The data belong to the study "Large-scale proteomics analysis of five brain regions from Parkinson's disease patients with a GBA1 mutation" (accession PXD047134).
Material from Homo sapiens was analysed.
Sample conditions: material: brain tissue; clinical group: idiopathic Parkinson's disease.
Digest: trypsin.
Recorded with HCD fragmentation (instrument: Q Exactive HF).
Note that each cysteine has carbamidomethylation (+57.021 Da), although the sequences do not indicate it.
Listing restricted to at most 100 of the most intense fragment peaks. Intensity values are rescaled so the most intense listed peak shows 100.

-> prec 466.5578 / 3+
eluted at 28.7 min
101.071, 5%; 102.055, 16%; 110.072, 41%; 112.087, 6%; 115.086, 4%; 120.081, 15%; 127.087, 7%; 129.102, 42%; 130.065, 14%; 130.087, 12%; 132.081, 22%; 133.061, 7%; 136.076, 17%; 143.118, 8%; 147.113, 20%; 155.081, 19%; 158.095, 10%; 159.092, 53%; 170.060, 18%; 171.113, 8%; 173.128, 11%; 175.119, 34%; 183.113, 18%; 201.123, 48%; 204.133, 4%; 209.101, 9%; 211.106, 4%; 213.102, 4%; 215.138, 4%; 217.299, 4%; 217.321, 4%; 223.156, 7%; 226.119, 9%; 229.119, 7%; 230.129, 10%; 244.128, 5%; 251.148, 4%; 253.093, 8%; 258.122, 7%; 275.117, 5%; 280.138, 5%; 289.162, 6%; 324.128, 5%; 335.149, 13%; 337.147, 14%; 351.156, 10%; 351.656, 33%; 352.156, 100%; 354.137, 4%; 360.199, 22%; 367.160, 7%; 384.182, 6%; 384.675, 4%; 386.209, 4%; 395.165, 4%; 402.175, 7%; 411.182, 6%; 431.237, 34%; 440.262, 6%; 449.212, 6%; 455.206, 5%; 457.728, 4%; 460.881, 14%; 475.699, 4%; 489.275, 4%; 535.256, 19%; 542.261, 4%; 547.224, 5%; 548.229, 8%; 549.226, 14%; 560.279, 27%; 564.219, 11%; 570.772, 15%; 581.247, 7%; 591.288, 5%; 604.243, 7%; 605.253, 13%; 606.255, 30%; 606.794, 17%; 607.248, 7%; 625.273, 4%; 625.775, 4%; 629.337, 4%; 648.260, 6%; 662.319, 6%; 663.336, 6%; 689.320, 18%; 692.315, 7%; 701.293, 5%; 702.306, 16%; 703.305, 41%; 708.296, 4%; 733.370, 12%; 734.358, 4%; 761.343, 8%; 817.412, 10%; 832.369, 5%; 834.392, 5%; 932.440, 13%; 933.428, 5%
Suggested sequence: WAAHDKEEAANR (confidence 99%)
Mods: none
Theoretical neutral mass: 1396.6484 Da
Matched intensity: 32%
Backbone bonds with an ion: 10 of 11
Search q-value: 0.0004
Protein: Contactin-1 (CNTN1, Q12860)
Residues: 845-856
Organism: Homo sapiens
Cleavage: one end was not made by the enzyme
Residues whose order the peaks leave open: W1-A2
Fragment annotation: 175.119 [y1+], 289.162 [y2+], 360.199 [y3+], 431.237 [y4+], 560.279 [y5+], 689.320 [y6+], 817.412 [y7+], 932.440 [y8+], 535.256 [y9++], 570.772 [y10++], 258.122 [b2+], 581.247 [b5+], 158.095 [y1-NH3+], 542.261 [y5-H2O+], 692.315 [b6-NH3+], 411.182 [b7-NH3++], 475.699 [b8-NH3++], 230.129 [a2+], 460.881 [precursor-NH3+++], 280.138 [int(AAH)], 324.128 [int(AHD)], 395.165 [int(AAHD)], 102.055 [immonium E], 110.072 [immonium H], 112.087 [immonium R-NH3], 159.092 [immonium W]